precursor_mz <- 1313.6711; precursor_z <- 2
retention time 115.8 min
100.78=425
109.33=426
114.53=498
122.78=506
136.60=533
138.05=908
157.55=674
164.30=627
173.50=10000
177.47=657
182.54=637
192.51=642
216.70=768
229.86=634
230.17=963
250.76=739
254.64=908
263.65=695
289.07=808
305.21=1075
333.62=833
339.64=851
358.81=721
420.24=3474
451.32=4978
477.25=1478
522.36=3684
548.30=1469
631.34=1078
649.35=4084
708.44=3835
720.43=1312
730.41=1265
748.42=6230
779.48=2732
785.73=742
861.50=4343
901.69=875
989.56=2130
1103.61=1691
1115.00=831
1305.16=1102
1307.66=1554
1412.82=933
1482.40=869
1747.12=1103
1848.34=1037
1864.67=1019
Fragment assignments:
- 451.32: y1
- 522.36: y2
- 708.44: y3
- 779.48: y4
- 1307.66: y9
- 420.24: b1
- 548.30: b2
- 649.35: b3
- 748.42: b4
- 861.50: b5
- 989.56: b6
- 1103.61: b7
- 631.34: b3-18
- 730.41: b4-18
- 720.43: a4
- 1305.16: prec-17^2
- 305.21: intact tag
Top candidate: [TMTpro]-DQTVIQNTDGNNNEAWAK[TMTpro]
Confidence in the match: confident, 99%
Modifications: a TMTpro tag on the N-terminus and a TMTpro tag on K18
Elemental formula: C99[13C]14H178N28[15N]4O39
Calculated mass: 2625.3280 Da
Bonds covered: 12 of 17
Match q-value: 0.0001
Protein: Serotransferrin (TF, Q29443)
Location: 561-578
Protein's organism: Bos taurus

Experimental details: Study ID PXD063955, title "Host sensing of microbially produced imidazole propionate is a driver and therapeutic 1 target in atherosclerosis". Sample: Mus musculus. Enzyme: trypsin. Note that the data were acquired on Orbitrap Fusion with HCD fragmentation.